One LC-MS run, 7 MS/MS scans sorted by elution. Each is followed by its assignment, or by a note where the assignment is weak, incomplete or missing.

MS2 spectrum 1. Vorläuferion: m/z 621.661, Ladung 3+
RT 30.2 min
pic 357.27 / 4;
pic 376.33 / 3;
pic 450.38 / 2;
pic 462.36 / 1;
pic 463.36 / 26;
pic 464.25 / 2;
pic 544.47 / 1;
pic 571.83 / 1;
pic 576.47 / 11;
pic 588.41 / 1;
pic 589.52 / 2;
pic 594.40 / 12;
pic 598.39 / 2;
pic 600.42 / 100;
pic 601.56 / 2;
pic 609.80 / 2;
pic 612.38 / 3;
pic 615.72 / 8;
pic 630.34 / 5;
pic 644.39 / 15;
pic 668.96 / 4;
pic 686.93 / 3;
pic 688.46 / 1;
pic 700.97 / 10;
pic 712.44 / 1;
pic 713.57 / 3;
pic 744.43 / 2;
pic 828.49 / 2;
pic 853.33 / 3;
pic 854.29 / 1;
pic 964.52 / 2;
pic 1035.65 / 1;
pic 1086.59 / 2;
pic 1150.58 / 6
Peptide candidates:
* (+229.16)-SGGIGSM(+15.99)EADHISK(+229.16) - 99%
Bond coverage: 7 of 13; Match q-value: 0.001; Protein's organism: Homo sapiens; Specificity: one end was not made by the enzyme
Fragment assignments:
mz,ion
376.33,y1+
463.36,y2+
464.25,y2+ M+1
576.47,y3+
615.72,prec-H2O+++
644.39,b11++
688.46,b6+
700.97,b12++
713.57,y4+
828.49,y5+
964.52,b8+
1150.58,b10+

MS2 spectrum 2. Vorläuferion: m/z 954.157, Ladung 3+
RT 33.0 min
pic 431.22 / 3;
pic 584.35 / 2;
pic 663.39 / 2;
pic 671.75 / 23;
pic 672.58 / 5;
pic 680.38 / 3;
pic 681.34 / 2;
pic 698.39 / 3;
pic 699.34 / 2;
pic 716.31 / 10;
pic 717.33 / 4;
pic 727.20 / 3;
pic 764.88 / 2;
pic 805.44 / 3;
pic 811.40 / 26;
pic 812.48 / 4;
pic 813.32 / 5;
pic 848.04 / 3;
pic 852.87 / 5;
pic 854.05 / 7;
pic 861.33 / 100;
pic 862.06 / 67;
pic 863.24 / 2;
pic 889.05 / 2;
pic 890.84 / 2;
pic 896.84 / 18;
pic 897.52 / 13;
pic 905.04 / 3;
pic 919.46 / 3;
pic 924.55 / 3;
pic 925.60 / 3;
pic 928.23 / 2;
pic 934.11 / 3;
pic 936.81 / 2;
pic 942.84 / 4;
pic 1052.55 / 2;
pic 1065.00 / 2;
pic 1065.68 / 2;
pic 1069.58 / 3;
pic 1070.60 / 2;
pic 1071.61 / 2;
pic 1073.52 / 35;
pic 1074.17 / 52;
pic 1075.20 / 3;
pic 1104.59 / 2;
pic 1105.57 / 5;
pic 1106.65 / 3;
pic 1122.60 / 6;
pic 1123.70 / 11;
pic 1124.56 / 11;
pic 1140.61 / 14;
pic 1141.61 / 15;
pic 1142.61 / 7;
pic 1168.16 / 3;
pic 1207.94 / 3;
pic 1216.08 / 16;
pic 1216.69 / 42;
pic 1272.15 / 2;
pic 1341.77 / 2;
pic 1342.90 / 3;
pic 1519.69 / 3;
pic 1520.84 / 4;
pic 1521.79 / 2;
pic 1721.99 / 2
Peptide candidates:
* SSQQPSTPQQAPPGQPQQGTFVAHK(+229.16) - 90%
Bond coverage: 8 of 24; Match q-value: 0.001; Protein's organism: Homo sapiens
Fragment assignments:
mz,ion
431.22,b4+
584.35,y3+
671.75,y10++
698.39,b7-H2O+
716.31,b7+
717.33,b7+ M+1
813.32,b8+
861.33,y14++
896.84,y15++
924.55,b9-NH3+
1069.58,b10+
1070.60,b10+ M+1
1073.52,y18++
1122.60,b11-H2O+
1123.70,y19++
1140.61,b11+
1216.08,y21++
1341.77,y10+
1519.69,b15+

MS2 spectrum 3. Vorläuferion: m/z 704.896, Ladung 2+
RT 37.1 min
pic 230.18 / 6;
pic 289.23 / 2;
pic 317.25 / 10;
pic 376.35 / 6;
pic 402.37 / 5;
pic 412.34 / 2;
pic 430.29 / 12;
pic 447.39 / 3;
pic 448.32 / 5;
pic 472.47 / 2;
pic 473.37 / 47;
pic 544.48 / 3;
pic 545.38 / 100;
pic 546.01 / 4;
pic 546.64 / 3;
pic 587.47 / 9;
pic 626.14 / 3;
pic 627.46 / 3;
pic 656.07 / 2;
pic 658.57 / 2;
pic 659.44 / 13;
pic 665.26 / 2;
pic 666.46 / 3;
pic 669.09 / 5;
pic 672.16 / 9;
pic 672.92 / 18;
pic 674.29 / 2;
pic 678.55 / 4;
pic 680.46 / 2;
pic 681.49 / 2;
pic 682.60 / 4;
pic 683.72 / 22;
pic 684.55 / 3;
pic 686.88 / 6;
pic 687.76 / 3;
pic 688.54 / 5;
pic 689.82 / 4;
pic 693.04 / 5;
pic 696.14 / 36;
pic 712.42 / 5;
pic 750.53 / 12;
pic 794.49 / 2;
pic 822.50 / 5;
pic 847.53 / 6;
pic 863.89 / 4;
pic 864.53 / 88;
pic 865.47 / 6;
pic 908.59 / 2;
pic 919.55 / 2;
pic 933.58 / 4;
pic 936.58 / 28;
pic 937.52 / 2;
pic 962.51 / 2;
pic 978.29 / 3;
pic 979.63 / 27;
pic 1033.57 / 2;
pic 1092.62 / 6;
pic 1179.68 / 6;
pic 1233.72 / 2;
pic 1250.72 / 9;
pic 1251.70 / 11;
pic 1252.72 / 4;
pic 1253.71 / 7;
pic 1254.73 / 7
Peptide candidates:
* (+229.16)-SIN(+0.98)NYNPK(+229.16) - 85%
* (+229.16)-SINN(+0.98)YNPK(+229.16) - 15%
Bond coverage: 7 of 7; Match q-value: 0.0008; Protein's organism: Homo sapiens
Fragment assignments (top candidate):
mz,ion
289.23,a1+
317.25,b1+
376.35,y1+
402.37,a2+
412.34,b2-H2O+
430.29,b2+
473.37,y2+
545.38,b3+
587.47,y3+
659.44,b4+
696.14,prec-H2O++
750.53,y4+
794.49,a5+
822.50,b5+
847.53,y5-NH3+
864.53,y5+
865.47,y5+ M+1
919.55,b6-NH3+
936.58,b6+
937.52,b6+ M+1
962.51,y6-NH3+
979.63,y6+
1033.57,b7+
1092.62,y7+

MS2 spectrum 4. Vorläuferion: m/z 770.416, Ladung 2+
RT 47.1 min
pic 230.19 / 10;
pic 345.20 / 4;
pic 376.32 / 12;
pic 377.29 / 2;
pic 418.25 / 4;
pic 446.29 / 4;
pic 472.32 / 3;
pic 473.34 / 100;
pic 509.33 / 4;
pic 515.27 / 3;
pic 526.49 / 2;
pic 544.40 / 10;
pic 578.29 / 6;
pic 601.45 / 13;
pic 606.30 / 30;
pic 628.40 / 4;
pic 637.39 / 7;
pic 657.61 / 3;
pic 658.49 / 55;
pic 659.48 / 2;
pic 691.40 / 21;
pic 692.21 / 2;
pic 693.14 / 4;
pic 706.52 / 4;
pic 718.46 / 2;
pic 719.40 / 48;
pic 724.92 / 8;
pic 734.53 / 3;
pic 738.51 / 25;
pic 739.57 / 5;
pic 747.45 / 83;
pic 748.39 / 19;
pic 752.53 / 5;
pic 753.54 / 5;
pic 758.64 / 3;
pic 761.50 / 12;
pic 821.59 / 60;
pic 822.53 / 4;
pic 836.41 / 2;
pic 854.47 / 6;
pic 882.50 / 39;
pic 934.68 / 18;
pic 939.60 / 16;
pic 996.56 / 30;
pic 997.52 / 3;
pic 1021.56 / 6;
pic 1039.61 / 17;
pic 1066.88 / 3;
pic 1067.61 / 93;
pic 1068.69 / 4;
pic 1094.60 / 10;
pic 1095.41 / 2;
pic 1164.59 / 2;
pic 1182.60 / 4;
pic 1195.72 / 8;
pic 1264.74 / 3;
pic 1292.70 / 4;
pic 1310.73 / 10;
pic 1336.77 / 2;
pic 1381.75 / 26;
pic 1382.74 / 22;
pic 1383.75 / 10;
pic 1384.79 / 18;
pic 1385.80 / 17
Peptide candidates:
* (+229.16)-S(+27.99)TC(+57.02)IYGGAPK(+229.16) - 90%
Bond coverage: 9 of 9; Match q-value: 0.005
Fragment assignments:
mz,ion
345.20,b1+
376.32,y1+
377.29,y1+ M+1
418.25,a2+
446.29,b2+
473.34,y2+
526.49,y3-H2O+
544.40,y3+
578.29,a3+
601.45,y4+
606.30,b3+
658.49,y5+
659.48,y5+ M+1
691.40,a4+
719.40,b4+
761.50,prec-H2O++
821.59,y6+
822.53,y6+ M+1
854.47,a5+
882.50,b5+
934.68,y7+
939.60,b6+
996.56,b7+
997.52,b7+ M+1
1039.61,a8+
1067.61,b8+
1068.69,b8+ M+1
1094.60,y8+
1095.41,y8+ M+1
1164.59,b9+
1195.72,y9+

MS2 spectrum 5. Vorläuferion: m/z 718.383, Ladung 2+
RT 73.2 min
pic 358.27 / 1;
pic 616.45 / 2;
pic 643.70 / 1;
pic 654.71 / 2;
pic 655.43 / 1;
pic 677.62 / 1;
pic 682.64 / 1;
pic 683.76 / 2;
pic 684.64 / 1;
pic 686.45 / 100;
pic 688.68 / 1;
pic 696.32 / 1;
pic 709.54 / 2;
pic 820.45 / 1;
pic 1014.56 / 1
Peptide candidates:
* (+229.16)-QM(+15.99)WELSAVAR - 60%
Fragment assignments:
mz,ion
709.54,prec-H2O++

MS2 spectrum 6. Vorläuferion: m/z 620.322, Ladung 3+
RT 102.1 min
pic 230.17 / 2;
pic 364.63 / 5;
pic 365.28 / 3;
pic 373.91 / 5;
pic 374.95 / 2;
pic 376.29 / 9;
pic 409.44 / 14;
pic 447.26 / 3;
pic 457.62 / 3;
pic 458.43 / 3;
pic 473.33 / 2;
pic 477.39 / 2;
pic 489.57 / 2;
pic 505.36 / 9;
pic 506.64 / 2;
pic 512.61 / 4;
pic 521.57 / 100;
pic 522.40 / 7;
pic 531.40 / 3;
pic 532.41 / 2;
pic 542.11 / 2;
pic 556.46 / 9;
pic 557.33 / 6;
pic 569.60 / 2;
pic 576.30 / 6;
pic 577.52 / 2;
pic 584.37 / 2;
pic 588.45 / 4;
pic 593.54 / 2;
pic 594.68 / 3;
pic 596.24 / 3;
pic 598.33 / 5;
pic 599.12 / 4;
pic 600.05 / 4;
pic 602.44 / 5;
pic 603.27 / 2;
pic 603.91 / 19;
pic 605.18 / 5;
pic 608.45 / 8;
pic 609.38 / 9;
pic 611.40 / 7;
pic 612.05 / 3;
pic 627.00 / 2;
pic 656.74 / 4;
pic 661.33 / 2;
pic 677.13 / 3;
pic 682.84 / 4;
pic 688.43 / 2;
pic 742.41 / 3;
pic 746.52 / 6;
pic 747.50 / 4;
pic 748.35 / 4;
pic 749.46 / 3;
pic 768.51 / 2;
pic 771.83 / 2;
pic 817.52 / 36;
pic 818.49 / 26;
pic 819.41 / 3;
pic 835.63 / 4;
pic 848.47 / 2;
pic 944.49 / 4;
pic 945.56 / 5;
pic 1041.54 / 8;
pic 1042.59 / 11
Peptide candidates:
* (+229.16)-MGLSQAPPVSWNGER isolated at M+1 - 98%
Bond coverage: 4 of 14; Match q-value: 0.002; Protein's organism: Homo sapiens
Fragment assignments:
mz,ion
409.44,b6++
521.57,y9++
531.40,b3+
746.52,b5+
747.50,b5+ M+1
817.52,b6+
944.49,y8+
1041.54,y9+

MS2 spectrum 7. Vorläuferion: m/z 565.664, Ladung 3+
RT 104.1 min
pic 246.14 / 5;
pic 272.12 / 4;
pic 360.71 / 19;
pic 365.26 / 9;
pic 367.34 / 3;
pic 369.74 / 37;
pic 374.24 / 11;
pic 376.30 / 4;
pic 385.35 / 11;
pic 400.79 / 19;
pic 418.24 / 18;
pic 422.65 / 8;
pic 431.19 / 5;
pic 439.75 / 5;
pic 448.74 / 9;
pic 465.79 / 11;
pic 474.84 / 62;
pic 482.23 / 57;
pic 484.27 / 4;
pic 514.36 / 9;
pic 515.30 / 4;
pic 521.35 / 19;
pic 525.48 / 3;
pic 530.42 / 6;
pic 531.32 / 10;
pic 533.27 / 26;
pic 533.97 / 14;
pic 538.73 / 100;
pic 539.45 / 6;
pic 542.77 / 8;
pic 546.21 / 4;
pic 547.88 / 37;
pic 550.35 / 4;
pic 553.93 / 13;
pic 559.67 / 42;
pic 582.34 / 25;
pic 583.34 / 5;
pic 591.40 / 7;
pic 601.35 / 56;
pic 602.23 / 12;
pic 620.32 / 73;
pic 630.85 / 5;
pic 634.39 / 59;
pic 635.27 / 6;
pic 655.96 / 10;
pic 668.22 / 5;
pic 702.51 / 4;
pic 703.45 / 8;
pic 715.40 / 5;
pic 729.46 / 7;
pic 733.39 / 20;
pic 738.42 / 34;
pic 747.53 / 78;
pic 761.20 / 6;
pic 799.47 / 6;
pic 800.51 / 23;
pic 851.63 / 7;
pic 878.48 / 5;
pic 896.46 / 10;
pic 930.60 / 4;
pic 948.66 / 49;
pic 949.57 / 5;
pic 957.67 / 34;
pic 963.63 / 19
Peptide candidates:
* (+229.16)-YQILPLHSQ(+0.98)IPR - 99%
Bond coverage: 10 of 11; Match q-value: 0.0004; Protein's organism: Homo sapiens
Fragment assignments:
mz,ion
272.12,y2+
360.71,y6-H2O++
365.26,a1+
367.34,y3-H2O+
369.74,y6++
374.24,b4++
385.35,y3+
465.79,y8-H2O++
474.84,y8++
514.36,y4+
521.35,b2+
531.32,y9++
547.88,b7++
559.67,prec-H2O+++
591.40,b8++
601.35,y5+
602.23,y5+ M+1
634.39,b3+
635.27,b3+ M+1
655.96,b9++
703.45,b10-H2O++
729.46,b4-H2O+
738.42,y6+
747.53,b4+
761.20,b11++
851.63,y7+
930.60,y8-H2O+
948.66,y8+
949.57,y8+ M+1
957.67,b6+

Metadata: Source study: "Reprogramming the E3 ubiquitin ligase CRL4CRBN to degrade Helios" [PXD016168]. This sample is of Homo sapiens origin. Experimental condition: run type: fraction series; strain: Jurkat; material: cells; health: T-cell acute lymphoblastic leukemia cell line; time: 4 hours; tmt channels: vehicle (DMSO) x3, ALV1 1 µM, ALV2 1 µM; fraction: 11. Protease: trypsin. Acquired on Orbitrap Fusion Lumos with CID. Fragments were measured at unit resolution, so match them within 0.5 m/z.